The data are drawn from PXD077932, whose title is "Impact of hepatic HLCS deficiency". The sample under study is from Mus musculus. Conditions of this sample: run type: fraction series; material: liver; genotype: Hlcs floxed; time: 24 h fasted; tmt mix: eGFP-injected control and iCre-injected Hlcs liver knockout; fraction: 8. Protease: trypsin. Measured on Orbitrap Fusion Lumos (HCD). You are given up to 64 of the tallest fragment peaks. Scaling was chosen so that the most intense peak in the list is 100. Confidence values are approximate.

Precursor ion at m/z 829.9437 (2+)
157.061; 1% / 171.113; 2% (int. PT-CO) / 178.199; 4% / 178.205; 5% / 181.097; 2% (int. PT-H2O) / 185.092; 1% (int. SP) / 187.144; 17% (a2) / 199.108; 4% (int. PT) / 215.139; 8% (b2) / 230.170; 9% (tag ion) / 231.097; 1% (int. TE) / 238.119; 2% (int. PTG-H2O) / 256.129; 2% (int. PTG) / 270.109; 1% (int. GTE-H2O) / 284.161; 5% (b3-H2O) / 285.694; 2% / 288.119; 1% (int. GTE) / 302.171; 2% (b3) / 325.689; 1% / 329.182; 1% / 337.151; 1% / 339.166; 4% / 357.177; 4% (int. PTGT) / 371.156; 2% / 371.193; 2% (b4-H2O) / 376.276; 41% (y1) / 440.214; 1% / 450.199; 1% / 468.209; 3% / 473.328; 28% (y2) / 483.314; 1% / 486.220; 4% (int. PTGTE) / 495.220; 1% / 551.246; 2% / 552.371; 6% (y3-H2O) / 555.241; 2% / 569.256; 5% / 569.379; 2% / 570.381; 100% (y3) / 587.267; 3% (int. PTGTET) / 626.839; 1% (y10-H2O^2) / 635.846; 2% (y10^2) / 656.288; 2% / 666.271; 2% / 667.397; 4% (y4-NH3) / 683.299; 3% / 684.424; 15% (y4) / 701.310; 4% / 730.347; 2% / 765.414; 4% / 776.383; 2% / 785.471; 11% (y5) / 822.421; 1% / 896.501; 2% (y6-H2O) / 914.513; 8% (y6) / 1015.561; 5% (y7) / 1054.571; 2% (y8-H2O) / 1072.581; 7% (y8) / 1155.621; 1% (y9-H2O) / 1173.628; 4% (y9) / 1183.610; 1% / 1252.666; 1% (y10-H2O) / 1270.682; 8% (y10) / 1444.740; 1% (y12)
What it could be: {"TLSSPTGTETNPPK(+229.16)": 0.99}
Formula: C68[13C]4H120N17[15N]O26
Calculated mass: 1657.8726 Da
Mass error: +0.2 ppm
Matched intensity: 83%
Bonds covered: 12 of 13
Protein's organism: Mus musculus
Observed mass: 1657.873 Da
Residues whose order the peaks leave open: T1-L2